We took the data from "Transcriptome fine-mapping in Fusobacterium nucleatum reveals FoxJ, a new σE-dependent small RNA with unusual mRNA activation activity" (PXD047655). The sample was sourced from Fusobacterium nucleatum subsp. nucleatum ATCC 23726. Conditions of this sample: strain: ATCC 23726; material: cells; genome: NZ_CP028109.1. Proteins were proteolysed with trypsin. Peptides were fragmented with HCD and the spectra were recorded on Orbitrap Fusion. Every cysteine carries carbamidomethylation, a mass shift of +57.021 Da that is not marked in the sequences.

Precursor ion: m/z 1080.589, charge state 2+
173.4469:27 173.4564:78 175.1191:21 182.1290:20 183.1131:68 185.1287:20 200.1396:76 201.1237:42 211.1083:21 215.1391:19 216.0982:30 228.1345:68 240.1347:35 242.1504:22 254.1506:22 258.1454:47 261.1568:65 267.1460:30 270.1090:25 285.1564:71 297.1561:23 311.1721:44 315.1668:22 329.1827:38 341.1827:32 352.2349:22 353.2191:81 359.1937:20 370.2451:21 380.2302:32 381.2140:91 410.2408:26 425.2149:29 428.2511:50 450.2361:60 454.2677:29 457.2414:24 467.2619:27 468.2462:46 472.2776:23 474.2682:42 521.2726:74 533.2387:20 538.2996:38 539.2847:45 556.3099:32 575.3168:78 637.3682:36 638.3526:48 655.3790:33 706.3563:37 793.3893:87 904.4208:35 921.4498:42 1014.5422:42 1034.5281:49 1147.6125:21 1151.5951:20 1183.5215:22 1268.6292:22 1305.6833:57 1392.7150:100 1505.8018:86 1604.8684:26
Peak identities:
m/z 261.1568: y_2 +NK
m/z 474.2682: y_4 +NV
m/z 575.3168: y_5 +T
m/z 706.3563: y_6 +M
m/z 793.3893: y_7 +S
m/z 921.4498: y_8 +Q
m/z 1034.5281: y_9 +L
m/z 1147.6125: y_10 +L
m/z 1305.6833: y_12 +GT
m/z 1392.7150: y_13 +S
m/z 1505.8018: y_14 +I
m/z 1604.8684: y_15 +V
m/z 228.1345: b_2 +QV
m/z 285.1564: b_3 +G
m/z 556.3099: b_6 +LSA
m/z 655.3790: b_7 +V
m/z 457.2414: y_4-NH3
m/z 904.4208: y_8-NH3
m/z 211.1083: b_2-NH3
m/z 267.1460: b_3-H2O
m/z 380.2302: b_4-H2O
m/z 381.2140: b_4-NH3
m/z 467.2619: b_5-H2O
m/z 468.2462: b_5-NH3
m/z 538.2996: b_6-H2O
m/z 539.2847: b_6-NH3
m/z 637.3682: b_7-H2O
m/z 638.3526: b_7-NH3
m/z 200.1396: a_2
m/z 183.1131: internal-LS-H2O
m/z 201.1237: internal-LS
m/z 215.1391: internal-TL
m/z 216.0982: internal-QS
m/z 240.1347: internal-GLS-H2O
m/z 242.1504: internal-LQ
m/z 258.1454: internal-GLS
m/z 297.1561: internal-TNV-H2O
m/z 311.1721: internal-LQS-H2O
m/z 315.1668: internal-TNV
m/z 329.1827: internal-LQS
m/z 359.1937: internal-ISGT
Best match: QVGLSAVISGTLLQSMTNVNK (near certain)
Modifications: none | Formula: C92H162N26O31S | Calculated mass: 2159.1620 Da | Share of listed intensity explained: 70% | Backbone bonds with an ion: 14 of 20 | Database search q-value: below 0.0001 | Protein match: Branched-chain amino acid ABC transporter, permease protein (mglC, D5RD14) | Position in protein: 78-98 | Observed mass: 2159.163 Da | Residues whose order the peaks leave open: Q1-V2, L4-A6, G10-T11, N18-V19, N20-K21